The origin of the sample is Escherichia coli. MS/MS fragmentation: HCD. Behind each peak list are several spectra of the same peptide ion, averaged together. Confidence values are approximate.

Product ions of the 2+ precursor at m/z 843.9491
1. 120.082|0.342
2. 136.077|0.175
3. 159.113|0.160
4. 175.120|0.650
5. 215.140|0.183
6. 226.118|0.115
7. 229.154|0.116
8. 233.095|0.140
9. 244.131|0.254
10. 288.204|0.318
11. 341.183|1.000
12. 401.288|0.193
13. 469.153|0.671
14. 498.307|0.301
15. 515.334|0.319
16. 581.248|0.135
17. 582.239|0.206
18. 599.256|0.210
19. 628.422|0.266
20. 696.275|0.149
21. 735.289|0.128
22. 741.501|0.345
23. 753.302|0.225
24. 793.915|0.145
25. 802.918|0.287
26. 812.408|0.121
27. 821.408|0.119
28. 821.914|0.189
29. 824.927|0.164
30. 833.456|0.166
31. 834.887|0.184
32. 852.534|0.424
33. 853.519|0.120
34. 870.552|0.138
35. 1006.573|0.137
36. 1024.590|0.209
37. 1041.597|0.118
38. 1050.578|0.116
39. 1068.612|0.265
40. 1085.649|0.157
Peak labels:
* 175.120 = y1
* 288.204 = y2
* 401.288 = y3
* 515.334 = y4
* 628.422 = y5
* 741.501 = y6
* 870.552 = y7
* 1085.649 = y9
* 498.307 = y4-NH3
* 852.534 = y7-H2O
* 853.519 = y7-NH3
* 1068.612 = y9-NH3
* 159.113 = a2
Rank 1: SVEE[Carboxy]LNTELLNLLR (toss-up, 55%) or SVE[Carboxy]ELNTELLNLLR (toss-up, 45%)
Same sequence; the site is what is uncertain.
Protein: Large ribosomal subunit protein uL29 (rpmC, P0A7M6)
Position in protein: 10-23